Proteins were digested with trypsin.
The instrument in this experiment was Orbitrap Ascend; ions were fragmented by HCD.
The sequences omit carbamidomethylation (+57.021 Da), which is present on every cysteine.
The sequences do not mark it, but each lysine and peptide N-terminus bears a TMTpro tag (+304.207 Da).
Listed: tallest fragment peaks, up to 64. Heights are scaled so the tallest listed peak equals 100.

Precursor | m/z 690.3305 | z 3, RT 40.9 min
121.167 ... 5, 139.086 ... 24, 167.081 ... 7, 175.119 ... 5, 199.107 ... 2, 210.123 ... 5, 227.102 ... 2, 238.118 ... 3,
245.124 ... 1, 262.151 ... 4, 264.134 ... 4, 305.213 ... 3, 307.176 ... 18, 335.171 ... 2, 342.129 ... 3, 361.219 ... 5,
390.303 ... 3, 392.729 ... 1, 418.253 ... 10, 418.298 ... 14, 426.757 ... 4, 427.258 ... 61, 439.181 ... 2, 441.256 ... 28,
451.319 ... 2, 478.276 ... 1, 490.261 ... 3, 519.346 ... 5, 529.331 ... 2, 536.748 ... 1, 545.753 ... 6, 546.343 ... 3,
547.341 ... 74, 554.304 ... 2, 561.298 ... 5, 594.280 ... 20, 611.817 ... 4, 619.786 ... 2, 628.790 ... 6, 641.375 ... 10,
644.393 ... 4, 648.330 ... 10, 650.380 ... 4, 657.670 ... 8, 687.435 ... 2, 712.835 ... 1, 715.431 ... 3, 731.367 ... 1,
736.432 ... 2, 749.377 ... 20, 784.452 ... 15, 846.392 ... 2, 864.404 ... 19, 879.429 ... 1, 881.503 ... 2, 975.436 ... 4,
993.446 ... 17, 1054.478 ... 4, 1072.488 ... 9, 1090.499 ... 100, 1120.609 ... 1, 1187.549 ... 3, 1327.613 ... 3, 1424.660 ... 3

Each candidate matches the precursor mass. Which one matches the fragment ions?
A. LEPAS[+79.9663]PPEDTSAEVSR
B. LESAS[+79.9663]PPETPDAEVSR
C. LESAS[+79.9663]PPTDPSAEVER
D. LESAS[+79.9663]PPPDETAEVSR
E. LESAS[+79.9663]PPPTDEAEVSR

A
How many b and y ions does each candidate match? 17 for A, 7 for B, 3 for C, 7 for D and 7 for E.

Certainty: 99%
Peak labels: {"1090.499": "y10", "547.341": "b2", "594.280": "y11^2", "749.377": "y7", "864.404": "y8", "993.446": "y9", "784.452": "b5-98", "418.298": "b1", "648.330": "y6", "1072.488": "y10-18", "657.670": "precursor-98^3", "628.790": "y12-98^2", "545.753": "y10^2", "561.298": "y5", "361.219": "y3", "519.346": "a2", "175.119": "y1", "975.436": "y9-18", "644.393": "b3", "262.151": "y2", "715.431": "b4", "1187.549": "y11", "390.303": "a1", "305.213": "intact tag", "490.261": "y4", "1424.660": "y14-98", "1327.613": "y13-98", "342.129": "internal PED", "227.102": "internal EP", "881.503": "b6-98", "199.107": "internal EP-28", "846.392": "y8-18", "439.181": "internal PPED", "687.435": "a4", "529.331": "b2-18", "245.124": "y2-17", "731.367": "y7-18", "712.835": "y14-98^2", "536.748": "y10-18^2"}